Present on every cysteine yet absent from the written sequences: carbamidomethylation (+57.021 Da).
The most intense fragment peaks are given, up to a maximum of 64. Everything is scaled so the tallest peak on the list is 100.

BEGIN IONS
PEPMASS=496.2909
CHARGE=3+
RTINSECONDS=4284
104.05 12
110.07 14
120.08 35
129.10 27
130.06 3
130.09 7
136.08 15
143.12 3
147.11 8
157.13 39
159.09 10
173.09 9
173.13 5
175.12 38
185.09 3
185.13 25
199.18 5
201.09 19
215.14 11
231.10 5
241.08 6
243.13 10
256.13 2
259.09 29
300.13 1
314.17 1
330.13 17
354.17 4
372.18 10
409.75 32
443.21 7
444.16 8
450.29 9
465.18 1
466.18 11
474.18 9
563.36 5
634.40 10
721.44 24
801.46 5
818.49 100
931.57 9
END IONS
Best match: LAEELLPSAIFKR 99%
Modifications: none | Molecular formula: C69H115N17O19 | Precursor error: -3.1 ppm | Explained intensity: 77% | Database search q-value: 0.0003 | Precursor neutral mass: 1485.851 Da | Order not shown by the fragments: L1-A2, F11-K12
Fragment assignments: immonium F 120.08 | a2 157.13 | int(AE-CO) 173.09 | y1 175.12 | int(PS) 185.09 | b2 185.13 | int(AE) 201.09 | int(EL-CO) 215.14 | int(EE-CO) 231.10 | int(EE-H2O) 241.08 | int(EL) 243.13 | int(PSA) 256.13 | int(EE) 259.09 | b3 314.17 | int(AEE) 330.13 | int(EEL-H2O) 354.17 | int(EEL) 372.18 | y7²⁺ 409.75 | b4 443.21 | y3 450.29 | y4 563.36 | y5 634.40 | y6 721.44 | y7-NH3 801.46 | y7 818.49 | y8 931.57

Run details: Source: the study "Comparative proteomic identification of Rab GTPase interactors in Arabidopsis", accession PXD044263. Organism(s): Arabidopsis thaliana. Proteolysis was carried out with trypsin. MS used: Q Exactive.